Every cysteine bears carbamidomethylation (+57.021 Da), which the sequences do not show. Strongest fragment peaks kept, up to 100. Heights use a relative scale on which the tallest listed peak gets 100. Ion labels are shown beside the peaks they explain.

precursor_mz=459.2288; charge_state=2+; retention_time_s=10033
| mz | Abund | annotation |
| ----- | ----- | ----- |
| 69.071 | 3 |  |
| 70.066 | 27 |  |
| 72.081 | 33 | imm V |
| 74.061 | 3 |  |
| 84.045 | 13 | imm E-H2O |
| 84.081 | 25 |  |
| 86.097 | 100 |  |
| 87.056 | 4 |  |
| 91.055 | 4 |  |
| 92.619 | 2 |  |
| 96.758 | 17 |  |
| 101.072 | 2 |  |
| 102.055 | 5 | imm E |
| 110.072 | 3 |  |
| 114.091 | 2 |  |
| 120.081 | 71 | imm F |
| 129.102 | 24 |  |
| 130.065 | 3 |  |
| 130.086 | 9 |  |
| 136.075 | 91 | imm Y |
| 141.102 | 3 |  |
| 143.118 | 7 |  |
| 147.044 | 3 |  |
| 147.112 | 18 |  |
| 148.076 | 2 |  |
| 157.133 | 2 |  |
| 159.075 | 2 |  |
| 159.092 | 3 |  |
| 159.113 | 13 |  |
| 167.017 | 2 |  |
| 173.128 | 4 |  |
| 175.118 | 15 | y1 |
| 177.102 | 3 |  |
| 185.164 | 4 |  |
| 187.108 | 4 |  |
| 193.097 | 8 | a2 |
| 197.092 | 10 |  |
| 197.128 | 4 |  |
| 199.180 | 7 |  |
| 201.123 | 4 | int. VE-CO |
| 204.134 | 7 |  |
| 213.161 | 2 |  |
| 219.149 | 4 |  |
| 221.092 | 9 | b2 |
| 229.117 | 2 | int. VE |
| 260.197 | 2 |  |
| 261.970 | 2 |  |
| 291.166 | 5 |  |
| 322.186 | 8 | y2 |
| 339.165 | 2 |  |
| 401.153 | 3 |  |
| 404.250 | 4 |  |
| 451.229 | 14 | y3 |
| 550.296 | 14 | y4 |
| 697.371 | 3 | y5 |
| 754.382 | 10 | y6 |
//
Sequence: YGFVEFR
Estimated probability: 99%
Modified residues: none; Molecular formula: C45H60N10O11; Calculated mass: 916.4443 Da; Error: -1.4 ppm; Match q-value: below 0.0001; Protein: RRM domain-containing protein (TRIADDRAFT_61208, B3SAC0); Neutral mass: 916.443 Da

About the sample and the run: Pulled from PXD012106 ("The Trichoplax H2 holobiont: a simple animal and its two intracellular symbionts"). In terms of species, the sample is from Trichoplax sp. H2. Sample conditions: material: whole animals. The digest was prepared with trypsin. The fragmentation method was HCD, and the measurements were made on Q Exactive.